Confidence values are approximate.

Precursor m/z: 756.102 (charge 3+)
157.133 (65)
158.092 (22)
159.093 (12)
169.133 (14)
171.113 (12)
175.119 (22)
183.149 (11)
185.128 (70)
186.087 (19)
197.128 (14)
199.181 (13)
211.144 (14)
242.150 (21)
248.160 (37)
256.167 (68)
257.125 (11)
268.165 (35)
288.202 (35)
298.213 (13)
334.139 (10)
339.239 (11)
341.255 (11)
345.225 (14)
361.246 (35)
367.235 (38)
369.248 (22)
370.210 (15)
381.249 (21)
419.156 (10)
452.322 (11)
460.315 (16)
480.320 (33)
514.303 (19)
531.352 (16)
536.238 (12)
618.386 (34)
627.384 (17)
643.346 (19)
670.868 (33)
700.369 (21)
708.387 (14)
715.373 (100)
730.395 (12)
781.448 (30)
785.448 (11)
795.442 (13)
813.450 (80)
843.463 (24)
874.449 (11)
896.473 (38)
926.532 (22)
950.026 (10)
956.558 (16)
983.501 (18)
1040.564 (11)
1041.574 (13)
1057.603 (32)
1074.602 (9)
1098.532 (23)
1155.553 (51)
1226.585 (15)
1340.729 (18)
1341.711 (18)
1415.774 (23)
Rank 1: AIAILQQIGW(+15.99)VTLKPGTDAVR, 70%
Observed mass: 2265.284 Da
Peak assignments: {"y7": 715.373, "b2": 185.128, "b3": 256.167, "a2": 157.133, "y12-H2O^2": 670.868, "y10": 1057.603, "y8": 843.463, "y13": 1415.774, "y1": 175.119, "y1-NH3": 158.092, "b4": 369.248, "y12-H2O": 1340.729, "y12-NH3": 1341.711, "y9": 956.558, "int(LQQ)": 370.210, "y13^2": 708.387, "y3": 345.225, "y19^2": 1041.574, "int(IAI)": 298.213, "imm W": 159.093, "y10-NH3": 1040.564, "a4": 341.255, "int(LKP)": 339.239}

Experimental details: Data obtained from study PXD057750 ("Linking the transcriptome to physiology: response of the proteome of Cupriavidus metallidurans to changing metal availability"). The specimen is from Cupriavidus metallidurans CH34. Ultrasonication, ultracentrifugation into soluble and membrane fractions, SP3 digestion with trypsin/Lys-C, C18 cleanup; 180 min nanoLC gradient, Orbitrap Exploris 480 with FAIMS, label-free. Experimental condition: medium: Tris-buffered mineral salt medium with sodium gluconate. Digestion was done with trypsin. Instrument and fragmentation method: Orbitrap Exploris 480, HCD.